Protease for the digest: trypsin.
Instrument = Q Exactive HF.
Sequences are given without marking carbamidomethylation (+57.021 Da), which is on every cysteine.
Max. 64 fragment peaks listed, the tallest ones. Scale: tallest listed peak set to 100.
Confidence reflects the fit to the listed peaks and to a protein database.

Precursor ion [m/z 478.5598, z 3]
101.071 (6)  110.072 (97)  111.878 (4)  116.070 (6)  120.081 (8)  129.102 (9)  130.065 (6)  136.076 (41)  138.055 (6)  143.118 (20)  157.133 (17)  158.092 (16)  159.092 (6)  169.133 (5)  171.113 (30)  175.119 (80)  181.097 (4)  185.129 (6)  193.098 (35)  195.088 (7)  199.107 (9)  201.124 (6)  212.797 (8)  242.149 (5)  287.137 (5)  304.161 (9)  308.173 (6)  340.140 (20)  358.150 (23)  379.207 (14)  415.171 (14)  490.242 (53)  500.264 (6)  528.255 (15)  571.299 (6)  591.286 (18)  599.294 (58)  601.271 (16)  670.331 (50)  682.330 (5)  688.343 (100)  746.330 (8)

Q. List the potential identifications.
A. GYHGLAM[Oxidation]PTWER (0.99)

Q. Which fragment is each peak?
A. y1 +R at 175.119 | y2 +E at 304.161 | y3 +W at 490.242 | y4 +T at 591.286 | y5 +P at 688.343 | b3 +GYH at 358.150 | b4 +G at 415.171 | b5 +L at 528.255 | b6 +A at 599.294 | b7 +M[Oxidation] at 746.330 | y1-NH3 at 158.092 | y2-NH3 at 287.137 | y5-H2O at 670.331 | b3-H2O at 340.140 | b7-CH4SO at 682.330 | a2 at 193.098 | a5 at 500.264 | a6 at 571.299 | GL-CO internal at 143.118 | LA-CO internal at 157.133 | GL internal at 171.113 | PT-H2O internal at 181.097 | LA internal at 185.129 | HG internal at 195.088 | PT internal at 199.107 | GLA internal at 242.149 | HGL internal at 308.173 | HGLA internal at 379.207 | imm H at 110.072 | imm Y at 136.076 | imm W at 159.092